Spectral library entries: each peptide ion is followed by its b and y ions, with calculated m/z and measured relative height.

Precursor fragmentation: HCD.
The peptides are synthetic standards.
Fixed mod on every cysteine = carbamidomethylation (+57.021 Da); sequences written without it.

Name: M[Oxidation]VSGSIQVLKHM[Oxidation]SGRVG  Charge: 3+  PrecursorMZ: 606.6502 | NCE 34
247.11 ... 12 b2;
334.14 ... 4 b3;
380.18 ... 7 y7(2+);
444.23 ... 2 y8(2+);
475.26 ... 5 y5;
500.77 ... 3 y9(2+);
550.31 ... 5 y10(2+);
614.33 ... 3 y11(2+);
622.30 ... 7 y6;
670.88 ... 3 y12(2+);
672.34 ... 20 b12(2+);
714.39 ... 2 y13(2+);
719.34 ... 3 b7;
742.90 ... 9 y14(2+);
744.37 ... 13 b14(2+);
759.36 ... 16 y7;
786.42 ... 36 y15(2+);
887.45 ... 6 y8;
931.49 ... 100 b9;
1000.54 ... 5 y9;
1099.60 ... 4 y10;
1227.66 ... 2 y11

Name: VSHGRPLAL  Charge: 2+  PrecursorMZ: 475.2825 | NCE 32
132.10 ... 8 y1;
187.11 ... 6 b2;
203.14 ... 5 y2;
269.15 ... 1 b5(2+);
317.67 ... 1 b6(2+);
324.17 ... 4 b3;
374.22 ... 7 b7(2+);
382.23 ... 100 y7(2+);
409.74 ... 6 b8(2+);
413.28 ... 4 y4;
425.75 ... 52 y8(2+);
537.29 ... 3 b5;
569.38 ... 2 y5;
626.40 ... 68 y6;
634.34 ... 1 b6;
747.43 ... 2 b7;
763.46 ... 24 y7;
818.46 ... 2 b8;
850.49 ... 14 y8

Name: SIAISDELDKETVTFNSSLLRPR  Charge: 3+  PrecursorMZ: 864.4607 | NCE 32
175.12 ... 6 y1;
201.12 ... 55 b2;
272.16 ... 72 b3;
385.24 ... 6 b4;
695.89 ... 5 y12(2+);
760.41 ... 13 y13(2+);
824.46 ... 45 y14(2+);
881.98 ... 16 y15(2+);
938.52 ... 15 y16(2+);
942.55 ... 4 y8;
1003.04 ... 24 y17(2+);
1060.55 ... 30 y18(2+);
1104.07 ... 100 y19(2+);
1160.61 ... 31 b21(2+);
1160.61 ... 31 y20(2+);
1196.13 ... 46 y21(2+)

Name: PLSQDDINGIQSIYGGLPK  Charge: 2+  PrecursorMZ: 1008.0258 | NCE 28
147.11 ... 12 y1;
211.14 ... 27 b2;
244.17 ... 100 y2;
298.18 ... 16 b3;
471.29 ... 35 y5;
541.26 ... 26 b5;
634.36 ... 33 y6;
656.29 ... 36 b6;
769.37 ... 15 b7;
834.47 ... 32 y8;
962.53 ... 33 y9;
1053.52 ... 17 b10;
1132.64 ... 34 y11;
1246.68 ... 54 y12;
1589.82 ... 16 y15

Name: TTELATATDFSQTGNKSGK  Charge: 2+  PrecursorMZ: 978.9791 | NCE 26
291.17 ... 46 y3;
332.15 ... 53 b3;
419.26 ... 11 y4;
445.23 ... 37 b4;
516.27 ... 53 b5;
590.33 ... 14 y6;
617.31 ... 14 b6;
688.35 ... 14 b7;
691.37 ... 20 y7;
721.35 ... 45 y14(2+);
813.41 ... 48 y16(2+);
877.93 ... 50 y17(2+);
904.43 ... 22 b9;
905.93 ... 13 b18(2+);
906.46 ... 23 y9;
1053.53 ... 70 y10;
1168.56 ... 57 y11;
1269.61 ... 100 y12;
1340.64 ... 67 y13;
1441.69 ... 71 y14;
1512.73 ... 36 y15

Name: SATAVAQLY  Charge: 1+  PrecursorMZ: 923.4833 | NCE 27
159.08 ... 2 b2;
182.08 ... 18 y1;
260.12 ... 13 b3;
295.17 ... 21 y2;
331.16 ... 90 b4;
423.22 ... 21 y3;
430.23 ... 100 b5;
494.26 ... 14 y4;
501.27 ... 66 b6;
629.33 ... 50 b7;
664.37 ... 2 y6;
742.41 ... 55 b8;
765.41 ... 1 y7

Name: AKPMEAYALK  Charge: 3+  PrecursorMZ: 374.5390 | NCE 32
147.11 ... 100 y1;
200.14 ... 14 b2;
247.65 ... 3 y4(2+);
260.20 ... 59 y2;
279.14 ... 3 b5(2+);
297.19 ... 2 b3;
331.23 ... 58 y3;
428.23 ... 6 b4;
461.74 ... 2 y8(2+);
494.30 ... 36 y4;
557.28 ... 10 b5;
565.33 ... 23 y5;
628.31 ... 5 b6;
694.38 ... 10 y6;
825.42 ... 5 y7;
922.47 ... 2 y8